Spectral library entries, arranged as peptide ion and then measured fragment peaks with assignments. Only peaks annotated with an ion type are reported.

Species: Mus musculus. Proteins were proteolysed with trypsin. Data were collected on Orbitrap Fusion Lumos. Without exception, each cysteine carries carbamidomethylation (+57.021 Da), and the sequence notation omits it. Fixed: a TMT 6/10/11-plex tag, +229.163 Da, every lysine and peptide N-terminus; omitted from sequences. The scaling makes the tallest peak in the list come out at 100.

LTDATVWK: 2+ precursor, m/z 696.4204
159.092 8 Imm-W
230.171 100 cleaved tag
315.260 19 a1+
343.255 22 b1+
376.277 26 y1+
444.303 4 b2+
559.330 21 b3+
562.356 15 y2+
630.371 7 b4+
661.425 4 y3+
703.421 3 a5+
713.404 4 b5-H2O+
731.415 16 b5+
762.472 3 y4+
802.489 3 a6+
830.483 8 b6+
833.509 5 y5+
How sure: 99%

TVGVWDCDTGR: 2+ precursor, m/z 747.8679
158.093 9 y1-NH3+
159.092 7 Imm-W
175.119 17 y1+
230.171 100 cleaved tag
303.224 7 a1+
316.162 4 y3-NH3+
331.219 15 b1+
333.189 38 y3+
402.292 4 a2+
430.287 7 b2+
487.309 17 b3+
558.382 9 a4+
586.377 16 b4+
608.246 21 y5+
887.481 8 b6+
909.352 4 y7+
1065.442 6 y9+
1164.510 4 y10+
How sure: 99%

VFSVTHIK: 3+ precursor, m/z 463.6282
120.081 10 Imm-F
211.119 3 int TH-CO
221.104 3 int TH-H2O
223.156 15 int HI-CO
230.171 55 cleaved tag
239.114 10 int TH
251.151 6 int HI
301.245 19 a1+
313.714 14 y3++
329.239 38 b1+
352.199 2 int THI
359.250 3 y1-NH3+
364.238 2 y4++
376.277 100 y1+
448.313 6 a2+
476.308 38 b2+
489.361 86 y2+
535.345 13 a3+
545.330 21 b3-H2O+
563.340 85 b3+
626.420 16 y3+
634.414 17 a4+
644.398 12 b4-H2O+
662.409 34 b4+
727.468 6 y4+
735.462 7 a5+
745.446 20 b5-H2O+
763.457 25 b5+
How sure: 99%

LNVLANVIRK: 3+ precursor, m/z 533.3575
186.124 10 int NV-CO
214.119 6 int NV
230.171 100 cleaved tag
299.172 4 int LAN
315.260 14 a1+
343.255 24 b1+
376.277 46 y1+
457.298 30 b2+
465.309 4 y6++
515.352 22 y2-NH3+
521.852 8 y7++
528.372 13 a3+
556.367 45 b3+
571.386 6 y8++
611.896 4 b9++
628.407 20 y9++
628.437 20 y3-NH3+
669.452 22 b4+
727.505 7 y4-NH3+
740.489 21 b5+
841.548 8 y5-NH3+
854.532 24 b6+
858.574 5 y5+
912.585 9 y6-NH3+
929.611 13 y6+
953.600 7 b7+
1025.668 4 y7-NH3+
1042.695 11 y7+
1255.806 4 y9+
How sure: 99%

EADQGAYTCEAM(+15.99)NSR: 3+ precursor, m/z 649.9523
133.043 8 Imm-C(cam)
136.076 100 Imm-Y
158.093 6 y1-NH3+
175.119 16 y1+
230.170 14 cleaved tag
245.125 5 y2-NH3+
247.108 4 int YT-H2O
262.085 9 int TC
262.151 8 y2+
265.119 7 int YT
290.081 7 int CE
331.218 9 a1+
359.167 7 y3-NH3+
359.213 14 b1+
361.118 6 int CEA
376.194 12 y3+
412.239 4 b2-H2O+
430.250 12 b2+
459.230 14 y4-CH4SO+
530.268 30 y5-CH4SO+
545.277 70 b3+
594.266 10 y5+
645.338 7 a4+
659.311 18 y6-CH4SO+
673.335 17 b4+
702.362 4 a5+
713.328 7 b5-NH3+
723.311 7 y6+
730.357 71 b5+
773.399 25 a6+
784.371 4 b6-NH3+
801.394 50 b6+
819.341 30 y7-CH4SO+
883.339 9 y7+
920.389 18 y8-CH4SO+
964.455 6 b7+
1083.453 15 y9-CH4SO+
How sure: 99%